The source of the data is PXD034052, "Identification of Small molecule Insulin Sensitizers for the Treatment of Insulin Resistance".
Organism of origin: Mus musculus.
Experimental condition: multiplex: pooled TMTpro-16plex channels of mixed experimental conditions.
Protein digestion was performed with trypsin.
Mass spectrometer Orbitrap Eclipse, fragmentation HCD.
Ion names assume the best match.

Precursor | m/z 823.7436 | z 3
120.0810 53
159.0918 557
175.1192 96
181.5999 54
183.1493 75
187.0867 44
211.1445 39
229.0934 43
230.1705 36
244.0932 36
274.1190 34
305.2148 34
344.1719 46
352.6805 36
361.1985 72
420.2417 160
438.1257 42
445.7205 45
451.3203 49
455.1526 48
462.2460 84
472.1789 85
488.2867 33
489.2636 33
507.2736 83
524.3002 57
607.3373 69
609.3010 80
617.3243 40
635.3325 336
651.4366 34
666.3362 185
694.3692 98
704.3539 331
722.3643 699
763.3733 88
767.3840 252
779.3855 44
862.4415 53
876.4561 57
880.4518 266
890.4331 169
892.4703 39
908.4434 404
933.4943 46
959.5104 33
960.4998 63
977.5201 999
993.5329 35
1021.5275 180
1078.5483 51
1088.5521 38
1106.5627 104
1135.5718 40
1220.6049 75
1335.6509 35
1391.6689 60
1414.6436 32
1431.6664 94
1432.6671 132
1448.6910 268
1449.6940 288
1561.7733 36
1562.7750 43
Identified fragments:
977.5201  y(8)
722.3643  b(4)
159.0918  imm. W
908.4434  b(5)
635.3325  b(3)
704.3539  b(4)-18
1449.6940  y(13) M+1
1448.6910  y(13)
880.4518  a(5)
767.3840  y(6)
666.3362  y(5)
1021.5275  b(6)
890.4331  b(5)-18
420.2417  b(1)
1432.6671  y(13)-17 M+1
1106.5627  y(9)
694.3692  a(4)
175.1192  y(1)
1431.6664  y(13)-17
462.2460  y(3)
507.2736  b(2)
183.1493  internal PL-28
1220.6049  y(10)
361.1985  y(2)
607.3373  a(3)
960.4998  y(8)-17
1391.6689  y(12)
120.0810  imm. F
1078.5483  b(7)
344.1719  y(2)-17
1562.7750  y(14) M+1
229.0934  internal NN
1135.5718  b(8)
617.3243  b(3)-18
211.1445  internal PL
1088.5521  y(9)-18
1561.7733  y(14)
244.0932  internal NE
993.5329  a(6)
274.1190  internal SW
305.2148  intact tag
959.5104  y(8)-18
489.2636  y(8)^2
Top candidate: (+304.21)-DSQSWIGGNNEPLTGFTWR
Confidence: 0.99
Mods: a TMTpro tag on the N-terminus | Elemental formula: C104[13C]7H162N28[15N]2O34 | Calculated mass: 2468.2045 Da | Error: +1.8 ppm | Cleavages seen: 16 of 18 | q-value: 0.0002 | Protein's organism: Mus musculus | Residues whose order the peaks leave open: P12-L13, G15-F16